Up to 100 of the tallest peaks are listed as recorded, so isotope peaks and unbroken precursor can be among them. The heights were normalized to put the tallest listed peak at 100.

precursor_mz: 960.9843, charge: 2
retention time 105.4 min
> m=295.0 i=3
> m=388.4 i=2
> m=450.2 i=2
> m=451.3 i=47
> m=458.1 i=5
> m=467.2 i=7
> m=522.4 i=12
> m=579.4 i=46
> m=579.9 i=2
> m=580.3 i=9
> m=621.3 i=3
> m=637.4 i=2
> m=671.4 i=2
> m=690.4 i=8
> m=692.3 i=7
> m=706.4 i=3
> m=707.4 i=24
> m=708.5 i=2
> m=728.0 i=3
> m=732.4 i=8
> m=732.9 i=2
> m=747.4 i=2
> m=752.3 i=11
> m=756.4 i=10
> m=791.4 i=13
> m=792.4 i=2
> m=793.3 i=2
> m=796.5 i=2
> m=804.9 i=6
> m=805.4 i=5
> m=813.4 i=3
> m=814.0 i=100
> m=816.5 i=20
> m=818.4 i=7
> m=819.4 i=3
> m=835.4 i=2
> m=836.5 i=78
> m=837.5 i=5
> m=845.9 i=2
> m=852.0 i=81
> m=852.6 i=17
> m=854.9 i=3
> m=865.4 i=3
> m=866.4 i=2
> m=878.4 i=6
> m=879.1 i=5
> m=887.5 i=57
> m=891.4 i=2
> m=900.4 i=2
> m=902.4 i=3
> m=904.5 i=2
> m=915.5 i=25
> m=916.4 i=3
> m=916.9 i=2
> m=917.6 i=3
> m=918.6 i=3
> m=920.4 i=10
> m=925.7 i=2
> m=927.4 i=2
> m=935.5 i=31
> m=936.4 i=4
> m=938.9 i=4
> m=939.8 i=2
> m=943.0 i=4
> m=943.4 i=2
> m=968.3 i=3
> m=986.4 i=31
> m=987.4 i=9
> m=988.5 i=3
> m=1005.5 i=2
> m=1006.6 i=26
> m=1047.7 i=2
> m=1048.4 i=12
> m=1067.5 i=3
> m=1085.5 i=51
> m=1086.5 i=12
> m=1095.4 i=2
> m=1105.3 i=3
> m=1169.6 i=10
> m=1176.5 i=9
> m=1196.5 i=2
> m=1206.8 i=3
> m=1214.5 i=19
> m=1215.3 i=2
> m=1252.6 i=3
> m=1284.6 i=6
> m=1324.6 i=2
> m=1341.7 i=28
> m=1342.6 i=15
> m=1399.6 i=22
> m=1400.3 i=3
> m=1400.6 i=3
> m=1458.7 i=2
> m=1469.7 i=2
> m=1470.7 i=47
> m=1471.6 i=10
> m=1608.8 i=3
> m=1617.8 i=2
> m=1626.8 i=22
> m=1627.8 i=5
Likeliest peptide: FFDGLGDYAVEQGAK[TMTpro]
Confidence: 99%
Theoretical neutral mass: 1919.9590 Da | Explained intensity: 71% | Order not fixed by the main ion series: none
Peaks accounted for:
mz,ion
295.0,b(2)
451.3,y(1)
467.2,b(4)
522.4,y(2)
579.4,y(3)
580.3,b(5)
637.4,b(6)
671.4,y(10)(2+)
690.4,y(4)-17
707.4,y(4)
708.5,y(4) isotope
728.0,y(11)(2+)
752.3,b(7)
756.4,y(12)(2+)
814.0,y(13)(2+)
818.4,y(5)-18
836.5,y(5)
837.5,y(5) isotope
887.5,y(14)(2+)
915.5,b(8)
916.4,b(8) isotope
918.6,y(6)-17
935.5,y(6)
936.4,y(6) isotope
986.4,b(9)
987.4,b(9) isotope
1006.6,y(7)
1067.5,b(10)-18
1085.5,b(10)
1086.5,b(10) isotope
1169.6,y(8)
1196.5,b(11)-18
1214.5,b(11)
1284.6,y(9)
1341.7,y(10)
1399.6,b(13)
1470.7,b(14)
1471.6,b(14) isotope
1608.8,y(13)-18
1626.8,y(13)
1627.8,y(13) isotope

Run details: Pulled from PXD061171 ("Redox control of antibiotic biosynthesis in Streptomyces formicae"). In terms of species, the sample is from Streptomyces formicae. Recorded for this sample: material: whole-cell biomass; medium: SFM agar; time: 5 days growth. The digesting enzyme was trypsin. Which instrument and fragmentation? Orbitrap Eclipse and CID. Fragment masses are of low resolution, good to about 0.5 m/z.